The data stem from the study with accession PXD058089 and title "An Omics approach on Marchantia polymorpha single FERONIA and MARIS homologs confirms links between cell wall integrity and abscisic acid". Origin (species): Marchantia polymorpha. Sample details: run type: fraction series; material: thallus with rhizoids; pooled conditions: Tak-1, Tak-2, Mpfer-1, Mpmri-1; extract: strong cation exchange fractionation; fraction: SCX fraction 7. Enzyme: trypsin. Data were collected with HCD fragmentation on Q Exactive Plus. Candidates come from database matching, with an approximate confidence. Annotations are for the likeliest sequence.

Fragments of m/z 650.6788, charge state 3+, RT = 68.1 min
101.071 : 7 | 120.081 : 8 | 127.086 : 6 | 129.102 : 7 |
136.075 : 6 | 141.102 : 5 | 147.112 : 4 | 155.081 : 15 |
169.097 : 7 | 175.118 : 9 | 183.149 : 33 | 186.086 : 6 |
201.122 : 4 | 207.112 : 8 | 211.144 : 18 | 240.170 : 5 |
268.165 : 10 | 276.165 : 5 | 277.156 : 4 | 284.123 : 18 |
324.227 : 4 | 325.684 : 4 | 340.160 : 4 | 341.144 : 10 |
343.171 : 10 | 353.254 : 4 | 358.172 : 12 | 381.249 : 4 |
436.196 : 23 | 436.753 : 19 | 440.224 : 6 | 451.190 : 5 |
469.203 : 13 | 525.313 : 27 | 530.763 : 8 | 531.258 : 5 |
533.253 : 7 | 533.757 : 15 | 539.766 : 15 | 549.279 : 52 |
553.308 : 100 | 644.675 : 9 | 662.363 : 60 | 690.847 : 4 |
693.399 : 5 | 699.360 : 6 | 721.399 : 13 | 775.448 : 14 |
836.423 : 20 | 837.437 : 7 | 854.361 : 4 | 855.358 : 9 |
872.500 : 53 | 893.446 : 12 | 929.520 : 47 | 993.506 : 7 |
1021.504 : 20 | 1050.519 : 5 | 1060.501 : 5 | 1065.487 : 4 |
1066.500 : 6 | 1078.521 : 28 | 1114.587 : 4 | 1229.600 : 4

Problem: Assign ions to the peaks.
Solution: Imm-Q = 101.071 | internal GP-CO = 127.086 | internal PA-CO = 141.102 | internal GP = 155.081 | internal PA = 169.097 | y1 = 175.118 | internal PI-CO = 183.149 | internal GQ = 186.086 | internal PI = 211.144 | internal GPI = 268.165 | y2 = 276.165 | b5++ = 277.156 | internal GEP = 284.123 | internal PII = 324.227 | b6++ = 325.684 | internal GQGP = 340.160 | internal PADG = 341.144 | b3 = 343.171 | internal GPII = 381.249 | y3 = 436.196 | y7++ = 436.753 | b4 = 440.224 | internal PADGQ = 469.203 | a5 = 525.313 | b11-H2O++ = 530.763 | b11-NH3++ = 531.258 | b11++ = 539.766 | y4 = 549.279 | b5 = 553.308 | parent-H2O+++ = 644.675 | y5 = 662.363 | y13-NH3++ = 690.847 | a7 = 693.399 | y13++ = 699.360 | b7 = 721.399 | y6 = 775.448 | b8 = 836.423 | y7 = 872.500 | b9 = 893.446 | y8 = 929.520 | a10 = 993.506 | b10 = 1021.504 | b11 = 1078.521

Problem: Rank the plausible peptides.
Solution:
* RGEPIPADGQGPIIIC(+57.02)TR (99%)